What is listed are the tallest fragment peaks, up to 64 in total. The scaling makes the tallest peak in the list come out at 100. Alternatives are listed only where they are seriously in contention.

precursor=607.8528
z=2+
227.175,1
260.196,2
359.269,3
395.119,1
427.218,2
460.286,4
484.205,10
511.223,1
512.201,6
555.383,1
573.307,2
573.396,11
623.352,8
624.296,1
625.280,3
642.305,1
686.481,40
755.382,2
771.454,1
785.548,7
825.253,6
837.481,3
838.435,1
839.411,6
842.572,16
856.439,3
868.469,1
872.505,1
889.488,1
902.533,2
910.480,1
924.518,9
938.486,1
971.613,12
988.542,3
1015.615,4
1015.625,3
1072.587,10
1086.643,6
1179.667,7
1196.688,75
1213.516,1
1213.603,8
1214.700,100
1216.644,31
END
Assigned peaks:
- y2, 260.196
- y3, 359.269
- b5-NH3, 512.201
- y4-H2O, 555.383
- y4, 573.396
- b6-H2O, 624.296
- b6-NH3, 625.280
- b6, 642.305
- y5, 686.481
- y6, 785.548
- b7-H2O, 838.435
- b7-NH3, 839.411
- y7, 842.572
- b7, 856.439
- b8-NH3, 938.486
- y8, 971.613
- y9, 1086.643
- parent, 1214.700
Best candidate: QDEGVLK(hib)VIK
ID confidence: 0.90
Other candidates: none close
Chemical formula: C54H95N13O18 | Calculated mass: 1213.6918 Da | Precursor error: -0.6 ppm | Cleavages seen: 8 of 9 | Protein match: Peptidyl-prolyl cis-trans isomerase FKBP4 (Fkbp4, P30416) | Position in protein: 29-38 | Taxon: Mus musculus | Order not fixed by the main ion series: I9-K10

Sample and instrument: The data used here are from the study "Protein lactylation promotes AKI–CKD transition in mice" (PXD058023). In terms of species, the sample is from Mus musculus. Experimental condition: material: kidney. Proteins were digested with trypsin. What were the spectra measured on? timsTOF Pro. Charge deconvolution was applied to those fragments whose charge was readable.